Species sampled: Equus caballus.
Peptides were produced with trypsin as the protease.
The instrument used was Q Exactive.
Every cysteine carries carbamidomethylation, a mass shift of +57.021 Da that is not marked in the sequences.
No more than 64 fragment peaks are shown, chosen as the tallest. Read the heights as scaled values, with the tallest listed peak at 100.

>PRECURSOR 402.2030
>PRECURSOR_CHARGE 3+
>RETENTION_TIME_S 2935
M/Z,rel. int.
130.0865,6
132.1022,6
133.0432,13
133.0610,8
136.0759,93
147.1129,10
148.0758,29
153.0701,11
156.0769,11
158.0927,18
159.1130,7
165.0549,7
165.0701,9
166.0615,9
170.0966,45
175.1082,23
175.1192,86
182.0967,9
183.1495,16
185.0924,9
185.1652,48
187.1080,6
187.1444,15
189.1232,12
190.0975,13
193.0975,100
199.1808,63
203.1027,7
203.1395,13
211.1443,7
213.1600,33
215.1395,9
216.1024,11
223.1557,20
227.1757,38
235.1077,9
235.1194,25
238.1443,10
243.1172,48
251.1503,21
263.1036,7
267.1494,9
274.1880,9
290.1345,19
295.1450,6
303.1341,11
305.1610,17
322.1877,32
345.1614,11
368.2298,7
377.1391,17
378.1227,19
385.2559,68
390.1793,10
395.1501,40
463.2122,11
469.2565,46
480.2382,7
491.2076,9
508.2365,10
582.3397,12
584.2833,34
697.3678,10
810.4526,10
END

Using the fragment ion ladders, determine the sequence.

The uncharged mass of the precursor at m/z 402.2030 (3+) is 1203.587 Da.

The y series goes from the C-terminus, and its starting value is water plus a proton (19.018):
y1 175.1192: +156.1014 = R
y2 322.1877: +147.0685 = F
y3 469.2565: +147.0688 = F
y4 584.2833: +115.0268 = D
y5 697.3678: +113.0845 = L/I
y6 810.4526: +113.0848 = L/I
Between the last y ion and the whole peptide (MH+): 394.14 = an unread stretch

b series, reading in from the N-terminus, initial value a proton (1.007):
b(n) 395.1501: +394.1428 = an unread stretch
b(n) 508.2365: +113.0864 = L/I

The steps fix {394.1428}LLDFFR, where a mass stands for residues that they leave open. Leu and Ile weigh the same, so both are written L.

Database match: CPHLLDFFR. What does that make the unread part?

The gap of 394.1428 is C(+57.02)PH, calculated 394.142.
Whole peptide: calculated 1203.586 Da, measured 1203.587.

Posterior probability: 99%
Interpreted peaks:
* 175.12 = y1
* 322.19 = y2
* 469.26 = y3
* 584.28 = y4
* 697.37 = y5
* 810.45 = y6
* 395.15 = b3
* 508.24 = b4
* 158.09 = y1-NH3
* 305.16 = y2-NH3
* 377.14 = b3-H2O
* 133.04 = a1
* 480.24 = a4